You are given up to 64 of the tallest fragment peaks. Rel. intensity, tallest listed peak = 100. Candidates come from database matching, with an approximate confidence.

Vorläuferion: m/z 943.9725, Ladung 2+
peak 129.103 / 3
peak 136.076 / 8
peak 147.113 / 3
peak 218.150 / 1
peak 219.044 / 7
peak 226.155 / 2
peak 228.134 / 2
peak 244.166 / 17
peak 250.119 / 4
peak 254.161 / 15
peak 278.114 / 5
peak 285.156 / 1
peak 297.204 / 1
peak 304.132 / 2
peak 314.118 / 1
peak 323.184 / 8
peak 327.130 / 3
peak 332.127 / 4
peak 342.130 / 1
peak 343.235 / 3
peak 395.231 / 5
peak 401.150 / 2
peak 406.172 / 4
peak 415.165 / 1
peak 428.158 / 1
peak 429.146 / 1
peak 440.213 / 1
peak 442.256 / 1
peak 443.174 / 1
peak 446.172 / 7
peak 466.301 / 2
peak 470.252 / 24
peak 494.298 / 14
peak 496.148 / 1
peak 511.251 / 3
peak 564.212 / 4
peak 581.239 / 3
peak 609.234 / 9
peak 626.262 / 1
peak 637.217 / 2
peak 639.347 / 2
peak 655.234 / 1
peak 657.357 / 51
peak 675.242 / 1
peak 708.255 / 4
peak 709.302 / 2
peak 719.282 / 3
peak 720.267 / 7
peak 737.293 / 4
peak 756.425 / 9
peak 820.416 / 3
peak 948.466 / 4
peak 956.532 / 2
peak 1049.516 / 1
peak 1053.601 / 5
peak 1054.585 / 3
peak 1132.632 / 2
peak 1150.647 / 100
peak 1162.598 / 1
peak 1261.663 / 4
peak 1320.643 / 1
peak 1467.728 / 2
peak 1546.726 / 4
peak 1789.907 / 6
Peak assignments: no ion series assigned
Proposed peptide: no peptide assigned

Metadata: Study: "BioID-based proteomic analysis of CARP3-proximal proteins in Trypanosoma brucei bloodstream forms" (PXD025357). Species: Trypanosoma brucei. Sample conditions: material: cells; time: bloodstream form. The digestion used trypsin. MS instrument: Q Exactive. Note that fragments of known charge are reported as if singly charged.